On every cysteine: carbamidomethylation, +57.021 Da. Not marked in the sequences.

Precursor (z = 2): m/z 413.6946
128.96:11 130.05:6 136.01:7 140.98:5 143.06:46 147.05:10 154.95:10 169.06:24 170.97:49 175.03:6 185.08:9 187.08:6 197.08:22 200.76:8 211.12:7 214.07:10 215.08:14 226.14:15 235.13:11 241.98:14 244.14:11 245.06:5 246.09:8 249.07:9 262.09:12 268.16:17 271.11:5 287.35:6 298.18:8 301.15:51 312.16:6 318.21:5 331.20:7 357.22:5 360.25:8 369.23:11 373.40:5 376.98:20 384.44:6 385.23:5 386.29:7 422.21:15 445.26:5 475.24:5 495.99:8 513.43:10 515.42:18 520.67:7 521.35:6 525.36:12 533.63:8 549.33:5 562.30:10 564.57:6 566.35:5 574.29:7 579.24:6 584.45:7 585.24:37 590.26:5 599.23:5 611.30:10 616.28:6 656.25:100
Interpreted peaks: 656.25 (y5), 170.97 (b2), 143.06 (a2), 585.24 (y4), 422.21 (y3), 241.98 (b3), 262.09 (y2), 128.96 (y1-H2O), 147.05 (y1), 214.07 (a3), 136.01 (immonium Y)
Rank 1: GLAYCDK
Posterior probability: 0.99
Formula: C35H55N9O12S
Monoisotopic mass: 825.3691 Da
Error: +6.7 ppm
Bond coverage: 5 of 6
Measured neutral mass: 825.375 Da
Stretches of unproven order: G1-L2

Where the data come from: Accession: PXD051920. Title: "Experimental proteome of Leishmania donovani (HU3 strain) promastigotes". Sampled organism(s): Leishmania donovani. Conditions of this sample: strain: HU3; material: promastigote cells; time: mid-logarithmic growth phase; medium: RPMI with 10% fetal bovine serum and hemin. Peptides were generated by digestion with trypsin. Instrument: LTQ Orbitrap Velos. Expect fragment mass errors of up to 0.5 m/z.